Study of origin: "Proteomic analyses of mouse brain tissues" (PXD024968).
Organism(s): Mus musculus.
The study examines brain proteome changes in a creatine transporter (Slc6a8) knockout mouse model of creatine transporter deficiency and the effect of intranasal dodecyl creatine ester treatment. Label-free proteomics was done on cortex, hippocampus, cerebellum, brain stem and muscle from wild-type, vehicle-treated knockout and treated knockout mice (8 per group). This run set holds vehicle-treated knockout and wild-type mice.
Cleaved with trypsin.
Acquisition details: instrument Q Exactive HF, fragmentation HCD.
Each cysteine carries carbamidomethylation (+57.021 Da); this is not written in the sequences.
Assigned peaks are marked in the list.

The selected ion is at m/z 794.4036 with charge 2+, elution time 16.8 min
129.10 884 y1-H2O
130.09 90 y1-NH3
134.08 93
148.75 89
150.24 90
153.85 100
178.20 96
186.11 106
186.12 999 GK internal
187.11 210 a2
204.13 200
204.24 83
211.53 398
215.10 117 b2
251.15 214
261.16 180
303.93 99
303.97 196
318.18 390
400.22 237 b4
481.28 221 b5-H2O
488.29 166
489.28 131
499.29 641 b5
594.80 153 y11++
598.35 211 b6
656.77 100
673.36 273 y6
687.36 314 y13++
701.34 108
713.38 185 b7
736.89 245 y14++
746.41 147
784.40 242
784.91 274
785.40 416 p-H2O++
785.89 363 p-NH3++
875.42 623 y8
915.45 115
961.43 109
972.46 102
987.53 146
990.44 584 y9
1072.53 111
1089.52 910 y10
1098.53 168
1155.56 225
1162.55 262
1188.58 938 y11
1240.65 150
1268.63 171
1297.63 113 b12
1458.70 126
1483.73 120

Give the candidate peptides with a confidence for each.
DVGKVVDSDRPEGSK, 0.98

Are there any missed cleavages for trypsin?
1, namely after K4.

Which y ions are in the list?
y6, y8, y9, y10, y11, y13 and y14.

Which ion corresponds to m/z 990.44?
The peak at m/z 990.44 comes from y9, that is, the last 9 residues (DSDRPEGSK), charge 1+.

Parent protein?
Cadherin-13 (Cdh13, Q9WTR5), residues 158 to 172 (shared; other genes: 2).